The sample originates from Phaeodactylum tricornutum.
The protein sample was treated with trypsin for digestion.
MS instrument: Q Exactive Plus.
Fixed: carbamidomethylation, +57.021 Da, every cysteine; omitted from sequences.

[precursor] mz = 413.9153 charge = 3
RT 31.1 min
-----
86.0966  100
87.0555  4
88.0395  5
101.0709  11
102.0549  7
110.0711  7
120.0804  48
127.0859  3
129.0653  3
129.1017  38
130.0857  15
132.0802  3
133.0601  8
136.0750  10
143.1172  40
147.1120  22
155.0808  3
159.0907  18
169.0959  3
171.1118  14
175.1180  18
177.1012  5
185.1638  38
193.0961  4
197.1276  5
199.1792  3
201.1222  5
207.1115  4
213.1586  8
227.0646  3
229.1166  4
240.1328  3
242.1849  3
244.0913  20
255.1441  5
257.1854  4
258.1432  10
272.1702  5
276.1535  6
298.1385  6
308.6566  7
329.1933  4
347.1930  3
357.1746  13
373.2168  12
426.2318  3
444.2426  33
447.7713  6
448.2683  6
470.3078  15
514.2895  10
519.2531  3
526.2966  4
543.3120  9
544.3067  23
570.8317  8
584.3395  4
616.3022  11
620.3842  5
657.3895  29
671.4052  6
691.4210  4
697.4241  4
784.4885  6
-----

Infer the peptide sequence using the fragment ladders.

The 3+ precursor at m/z 413.9153 corresponds to a neutral mass of 1238.724 Da.

y series (read from the C-terminus; start 19.018, water plus a proton):
y1 147.1120: +128.0942 = K
y2 276.1535: +129.0415 = E
y3 347.1930: +71.0395 = A
y4 444.2426: +97.0496 = P
y5 543.3120: +99.0694 = V
y6 671.4052: +128.0932 = K
y7 784.4885: +113.0833 = L/I
Intact peptide (MH+) less the final y ion: 455.24 = an open gap

The b ladder begins at 1.007 (a proton) and is read from the N-terminus:
b2 213.1586: +212.1513 = maybe L/I + V; order not shown
b 697.4241: +484.2655 = an open gap

The complement of y 784.4885 lies 243.09 from b 213.1586: maybe D + Q, or E + N, or G + W; order not shown

That gives (212.1513 Da)(243.09 Da)LKVPAEK; these steps do not settle the rest. L is written for L/I.

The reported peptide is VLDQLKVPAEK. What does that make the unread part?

VL weighs 212.152, for the gap of 212.1513.
DQ weighs 243.086, for the gap of 243.09.
Peptide mass: 1238.723 Da (calculated).

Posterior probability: 0.99
Matched peaks: 86.0966 (imm. L/I) | 129.1017 (y1-H2O) | 185.1638 (a2) | 444.2426 (y4) | 147.1120 (y1) | 130.0857 (y1-NH3) | 357.1746 (LDQ internal) | 101.0709 (imm. Q) | 514.2895 (y9++) | 258.1432 (y2-H2O) | 543.3120 (y5) | 570.8317 (y10++) | 213.1586 (b2) | 102.0549 (imm. E) | 448.2683 (y8-NH3++) | 276.1535 (y2) | 447.7713 (y8-H2O++) | 671.4052 (y6) | 784.4885 (y7) | 298.1385 (PAE internal) | 88.0395 (imm. D) | 697.4241 (b6) | 347.1930 (y3) | 426.2318 (y4-H2O)